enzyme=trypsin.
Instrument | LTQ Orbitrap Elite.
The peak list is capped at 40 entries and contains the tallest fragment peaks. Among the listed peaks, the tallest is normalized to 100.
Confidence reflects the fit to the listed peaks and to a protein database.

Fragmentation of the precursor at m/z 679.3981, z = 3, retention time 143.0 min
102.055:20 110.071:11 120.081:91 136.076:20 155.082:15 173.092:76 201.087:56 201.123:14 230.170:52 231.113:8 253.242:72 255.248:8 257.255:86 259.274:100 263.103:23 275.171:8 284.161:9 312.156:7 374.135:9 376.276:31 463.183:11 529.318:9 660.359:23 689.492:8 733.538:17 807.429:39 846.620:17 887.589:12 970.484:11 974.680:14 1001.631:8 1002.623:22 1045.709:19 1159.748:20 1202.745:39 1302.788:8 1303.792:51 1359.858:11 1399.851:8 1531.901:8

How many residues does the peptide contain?
Its length is 14 residues.

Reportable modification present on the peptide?
Modified: yes (a TMT 6/10/11-plex tag on K13 and a TMT 6/10/11-plex tag on K14).

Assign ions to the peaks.
- 376.276: y1 +K(tmt)
- 733.538: y2 +K(tmt)
- 846.620: y3 +L
- 974.680: y4 +Q
- 1045.709: y5 +A
- 1159.748: y6 +N
- 1359.858: y8 +SL
- 201.087: b2 +AE
- 463.183: b4 +FD
- 173.092: a2
- 102.055: imm. E
- 120.081: imm. F
- 230.170: whole tag

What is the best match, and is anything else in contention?
AEFDLTSLNAQLK(tmt)K(tmt)
P(correct): 0.99
Runners-up: nothing close

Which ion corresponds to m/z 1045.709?
For m/z 1045.709, the assignment is y5: the last 5 residues (AQLKK), charge 1+.

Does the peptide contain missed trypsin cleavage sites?
Missed cleavage count: 1; located after K13.

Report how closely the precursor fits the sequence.
The computed m/z is 679.3979; the error is therefore +0.3 ppm.